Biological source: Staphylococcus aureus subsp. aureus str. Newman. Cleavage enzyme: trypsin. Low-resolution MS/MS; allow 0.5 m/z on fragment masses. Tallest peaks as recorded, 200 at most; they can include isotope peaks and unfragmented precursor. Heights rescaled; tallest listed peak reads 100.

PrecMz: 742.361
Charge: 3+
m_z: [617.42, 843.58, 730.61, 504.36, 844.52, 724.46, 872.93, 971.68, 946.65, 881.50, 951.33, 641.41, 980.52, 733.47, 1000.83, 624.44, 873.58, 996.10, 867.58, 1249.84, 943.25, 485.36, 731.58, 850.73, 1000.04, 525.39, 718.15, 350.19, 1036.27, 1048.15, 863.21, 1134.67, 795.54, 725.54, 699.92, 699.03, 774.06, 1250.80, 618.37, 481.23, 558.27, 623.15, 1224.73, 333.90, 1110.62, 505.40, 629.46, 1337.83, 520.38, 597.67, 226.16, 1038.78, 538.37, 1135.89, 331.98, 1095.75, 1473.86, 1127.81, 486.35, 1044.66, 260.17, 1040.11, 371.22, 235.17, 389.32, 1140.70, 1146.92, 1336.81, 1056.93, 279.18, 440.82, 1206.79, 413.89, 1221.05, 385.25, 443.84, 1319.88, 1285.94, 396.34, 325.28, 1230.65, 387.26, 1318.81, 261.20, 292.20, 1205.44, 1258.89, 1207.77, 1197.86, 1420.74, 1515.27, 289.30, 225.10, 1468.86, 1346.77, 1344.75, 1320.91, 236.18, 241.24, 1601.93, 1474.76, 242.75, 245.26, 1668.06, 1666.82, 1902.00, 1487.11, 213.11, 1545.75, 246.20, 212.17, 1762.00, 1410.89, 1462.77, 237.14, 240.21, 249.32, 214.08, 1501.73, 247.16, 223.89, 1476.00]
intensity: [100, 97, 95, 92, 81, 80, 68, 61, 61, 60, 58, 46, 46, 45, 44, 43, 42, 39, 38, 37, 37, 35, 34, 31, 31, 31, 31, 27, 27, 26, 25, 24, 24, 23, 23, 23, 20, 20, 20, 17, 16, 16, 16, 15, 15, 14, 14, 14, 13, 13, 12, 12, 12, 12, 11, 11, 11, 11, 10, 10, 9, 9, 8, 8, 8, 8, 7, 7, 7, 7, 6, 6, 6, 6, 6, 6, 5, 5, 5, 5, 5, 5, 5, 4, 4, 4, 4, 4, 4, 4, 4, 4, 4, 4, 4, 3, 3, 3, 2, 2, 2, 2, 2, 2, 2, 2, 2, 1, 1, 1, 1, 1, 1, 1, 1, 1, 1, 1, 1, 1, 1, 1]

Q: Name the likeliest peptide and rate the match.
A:
  SFVFGPC[Carbamidomethyl]SVESFEQVEAVAK[Label:13C(6)15N(2)] (very strong)

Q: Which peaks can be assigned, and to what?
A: y2 = 226.16; b2 = 235.17; y3 = 325.28; y4 = 396.34; b4 = 481.23; b5-H2O = 520.38; y5 = 525.39; b5 = 538.37; y10(2+) = 558.27; y11(2+) = 623.15; y6 = 624.44; b7 = 795.54; b15(2+) = 850.73; y16(2+) = 872.93; y8 = 881.50; y17(2+) = 946.65; b17(2+) = 951.33; y18(2+) = 996.10; b18(2+) = 1000.83; b19(2+) = 1036.27; b10 = 1110.62; b12 = 1344.75; b13 = 1473.86; b13 13C = 1474.76; b14 = 1601.93